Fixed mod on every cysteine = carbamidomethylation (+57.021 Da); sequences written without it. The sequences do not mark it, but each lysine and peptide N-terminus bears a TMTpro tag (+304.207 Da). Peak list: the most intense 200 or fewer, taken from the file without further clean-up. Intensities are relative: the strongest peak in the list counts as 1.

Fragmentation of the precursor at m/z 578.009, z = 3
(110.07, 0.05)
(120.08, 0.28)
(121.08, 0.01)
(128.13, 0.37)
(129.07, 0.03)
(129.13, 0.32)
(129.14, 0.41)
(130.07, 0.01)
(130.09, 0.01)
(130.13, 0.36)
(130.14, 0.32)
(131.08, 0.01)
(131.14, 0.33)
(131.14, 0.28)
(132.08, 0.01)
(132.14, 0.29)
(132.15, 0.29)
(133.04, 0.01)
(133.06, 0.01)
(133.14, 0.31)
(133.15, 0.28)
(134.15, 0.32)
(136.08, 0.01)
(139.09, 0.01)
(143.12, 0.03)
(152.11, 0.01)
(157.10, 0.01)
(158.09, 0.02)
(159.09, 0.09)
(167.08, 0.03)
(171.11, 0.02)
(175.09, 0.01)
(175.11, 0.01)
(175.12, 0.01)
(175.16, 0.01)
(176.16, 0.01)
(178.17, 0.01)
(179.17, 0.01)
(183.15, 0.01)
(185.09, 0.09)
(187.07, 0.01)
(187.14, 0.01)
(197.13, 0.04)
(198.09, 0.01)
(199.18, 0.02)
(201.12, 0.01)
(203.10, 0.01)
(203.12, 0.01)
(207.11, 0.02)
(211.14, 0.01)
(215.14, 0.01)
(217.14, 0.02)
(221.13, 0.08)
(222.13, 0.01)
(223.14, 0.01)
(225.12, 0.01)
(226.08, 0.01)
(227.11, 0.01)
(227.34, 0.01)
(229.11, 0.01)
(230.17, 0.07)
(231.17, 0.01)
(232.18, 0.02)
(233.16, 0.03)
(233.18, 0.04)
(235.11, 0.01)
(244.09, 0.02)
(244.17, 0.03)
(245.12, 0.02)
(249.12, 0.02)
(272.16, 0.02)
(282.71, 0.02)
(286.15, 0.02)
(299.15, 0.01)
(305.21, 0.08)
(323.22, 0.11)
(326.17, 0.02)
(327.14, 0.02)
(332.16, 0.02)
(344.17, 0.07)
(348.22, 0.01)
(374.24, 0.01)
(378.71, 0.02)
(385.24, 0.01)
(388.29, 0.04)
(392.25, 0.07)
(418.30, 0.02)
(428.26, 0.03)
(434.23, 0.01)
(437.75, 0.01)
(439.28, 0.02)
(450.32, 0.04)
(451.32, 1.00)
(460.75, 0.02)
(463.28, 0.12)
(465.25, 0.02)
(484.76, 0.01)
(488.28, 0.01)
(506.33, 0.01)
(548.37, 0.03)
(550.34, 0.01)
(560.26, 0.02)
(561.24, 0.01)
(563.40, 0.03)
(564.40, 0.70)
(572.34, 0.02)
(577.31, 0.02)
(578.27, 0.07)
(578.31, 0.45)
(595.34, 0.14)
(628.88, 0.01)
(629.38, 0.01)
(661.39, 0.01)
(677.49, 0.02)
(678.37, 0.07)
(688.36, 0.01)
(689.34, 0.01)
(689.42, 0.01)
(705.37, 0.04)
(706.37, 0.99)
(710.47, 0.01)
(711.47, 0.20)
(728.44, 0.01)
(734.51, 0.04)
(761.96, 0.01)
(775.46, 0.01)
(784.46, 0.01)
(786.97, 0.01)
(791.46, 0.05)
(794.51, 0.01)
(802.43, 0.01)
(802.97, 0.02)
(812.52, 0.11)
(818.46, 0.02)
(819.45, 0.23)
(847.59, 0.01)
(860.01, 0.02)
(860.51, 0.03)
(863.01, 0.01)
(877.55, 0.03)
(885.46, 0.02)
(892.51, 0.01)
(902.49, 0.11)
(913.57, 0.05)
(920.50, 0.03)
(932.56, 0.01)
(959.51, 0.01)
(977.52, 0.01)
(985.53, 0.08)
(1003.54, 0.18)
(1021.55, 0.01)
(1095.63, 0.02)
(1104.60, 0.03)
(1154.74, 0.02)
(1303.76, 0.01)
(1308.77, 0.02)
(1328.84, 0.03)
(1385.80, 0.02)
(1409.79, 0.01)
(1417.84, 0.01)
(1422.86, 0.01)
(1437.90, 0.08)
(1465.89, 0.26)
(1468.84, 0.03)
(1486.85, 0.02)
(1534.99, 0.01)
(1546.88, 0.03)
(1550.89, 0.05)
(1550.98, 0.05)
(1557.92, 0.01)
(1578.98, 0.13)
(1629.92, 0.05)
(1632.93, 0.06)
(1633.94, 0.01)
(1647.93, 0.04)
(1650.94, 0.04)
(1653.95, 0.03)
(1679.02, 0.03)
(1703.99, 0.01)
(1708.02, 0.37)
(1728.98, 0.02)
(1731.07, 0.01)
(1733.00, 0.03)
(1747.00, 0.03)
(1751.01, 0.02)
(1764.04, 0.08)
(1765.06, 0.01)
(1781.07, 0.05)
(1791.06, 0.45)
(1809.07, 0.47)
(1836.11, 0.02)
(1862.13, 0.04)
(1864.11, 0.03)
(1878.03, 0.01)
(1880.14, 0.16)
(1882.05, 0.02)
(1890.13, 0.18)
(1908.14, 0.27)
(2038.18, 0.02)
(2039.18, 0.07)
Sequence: SADQLTTFLK - 99%
Modifications: only the fixed ones
Molecular formula: C66[13C]14H132N14[15N]4O23
Calculated monoisotopic mass: 1731.0064 Da
Backbone bonds with an ion: 8 of 9
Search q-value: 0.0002
Neutral mass: 1731.005 Da
Stretches of unproven order: D3-Q4
Labelled peaks: 451.32: y1 | 706.37: b4 | 564.40: y2 | 129.14: tag reporter | 128.13: tag reporter | 130.13: tag reporter | 131.14: tag reporter | 129.13: tag reporter | 130.14: tag reporter | 134.15: tag reporter | 133.14: tag reporter | 132.14: tag reporter | 132.15: tag reporter | 133.15: tag reporter | 131.14: tag reporter | 120.08: immonium F | 819.45: b5 | 711.47: y3 | 1003.54: b7-H2O | 463.28: b2 | 812.52: y4 | 902.49: b6-H2O | 185.09: internal TT-H2O | 221.13: internal TF-CO | 305.21: whole tag | 392.25: b1 | 678.37: a4 | 913.57: y5 | 791.46: a5 | 197.13: internal LT-H2O | 920.50: b6 | 249.12: internal TF | 282.71: y2++ | 244.09: internal DQ | 203.10: internal TT | 215.14: internal LT | 175.11: internal TT-CO | 121.08: immonium F isotope | 1021.55: b7 | 688.36: b4-H2O | 689.34: b4-NH3 | 187.07: internal AD | 802.43: b5-NH3 | 187.14: internal LT-CO | 794.51: y4-H2O | 222.13: internal TF-CO isotope | 892.51: a6

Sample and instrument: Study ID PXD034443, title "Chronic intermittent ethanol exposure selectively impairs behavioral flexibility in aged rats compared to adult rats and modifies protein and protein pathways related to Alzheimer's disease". Organism: Rattus norvegicus. The sample: material: hippocampus; time: aged (70 weeks old at start); tmt mix: ethanol gavage and water gavage rats; fraction: 10. Proteolytic enzyme: trypsin. The data come from Q Exactive HF.